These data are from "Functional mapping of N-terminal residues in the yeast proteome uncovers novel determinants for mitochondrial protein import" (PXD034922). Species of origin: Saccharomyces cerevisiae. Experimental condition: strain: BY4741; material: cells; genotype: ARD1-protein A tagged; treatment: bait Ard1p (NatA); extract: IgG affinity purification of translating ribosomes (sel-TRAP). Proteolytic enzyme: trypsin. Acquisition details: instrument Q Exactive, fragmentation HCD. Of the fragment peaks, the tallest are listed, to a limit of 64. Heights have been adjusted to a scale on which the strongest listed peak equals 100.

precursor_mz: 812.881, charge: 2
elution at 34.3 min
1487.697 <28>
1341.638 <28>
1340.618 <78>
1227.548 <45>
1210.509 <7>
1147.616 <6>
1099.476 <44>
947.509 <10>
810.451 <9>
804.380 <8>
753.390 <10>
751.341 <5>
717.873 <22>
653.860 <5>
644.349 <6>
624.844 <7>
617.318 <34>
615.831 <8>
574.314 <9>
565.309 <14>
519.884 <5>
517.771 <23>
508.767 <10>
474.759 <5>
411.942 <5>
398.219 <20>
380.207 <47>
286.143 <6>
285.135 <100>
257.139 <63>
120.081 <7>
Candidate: HFIQGGSFGNREEF, probability 90%
PTMs: none
Formula: C73H101N21O22
Calculated monoisotopic mass: 1623.7430 Da
Backbone bonds with an ion: 5 of 13
Measured neutral mass: 1623.747 Da
Stretches of unproven order: G5-F8, G9-F14
Peak labels: 285.135 [b2]; 1340.618 [y12]; 257.139 [a2]; 380.207 [b3-H2O]; 1227.548 [y11]; 1099.476 [y10]; 1487.697 [y13]; 398.219 [b3]; 804.380 [p-NH3++]; 1210.509 [y11-NH3]; 120.081 [immonium F]; 751.341 [y6]